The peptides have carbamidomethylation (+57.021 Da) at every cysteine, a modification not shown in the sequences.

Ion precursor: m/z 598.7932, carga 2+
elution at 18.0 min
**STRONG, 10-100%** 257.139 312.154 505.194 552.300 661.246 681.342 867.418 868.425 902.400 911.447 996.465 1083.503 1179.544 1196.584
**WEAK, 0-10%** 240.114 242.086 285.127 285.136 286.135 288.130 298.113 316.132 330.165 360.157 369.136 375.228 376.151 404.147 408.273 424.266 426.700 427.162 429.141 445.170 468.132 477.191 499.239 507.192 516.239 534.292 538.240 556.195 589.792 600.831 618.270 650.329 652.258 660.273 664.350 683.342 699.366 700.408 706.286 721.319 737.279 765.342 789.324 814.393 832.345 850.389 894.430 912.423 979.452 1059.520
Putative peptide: LSEWEEYLK
Confidence: 99%
Lower-ranked matches: nothing close
Chemical formula: C56H81N11O18; Calculated mass: 1195.5761 Da; Bond coverage: 5 of 8; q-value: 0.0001; Neutral mass: 1195.572 Da; Residues the ladder does not order: E6-K9
Matched peaks:
312.154  b3-H2O
330.165  b3
427.162  internal EWE-H2O
445.170  internal EWE
516.239  b4
534.292  y4-H2O
552.300  y4
589.792  precursor-H2O^2+
681.342  y5
850.389  y6-NH3
867.418  y6
996.465  y7
1083.503  y8
1196.584  precursor

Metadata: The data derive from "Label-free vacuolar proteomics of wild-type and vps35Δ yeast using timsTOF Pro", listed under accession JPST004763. The analysed material came from Saccharomyces cerevisiae. Protease for the digest: trypsin. Instrument = timsTOF Pro.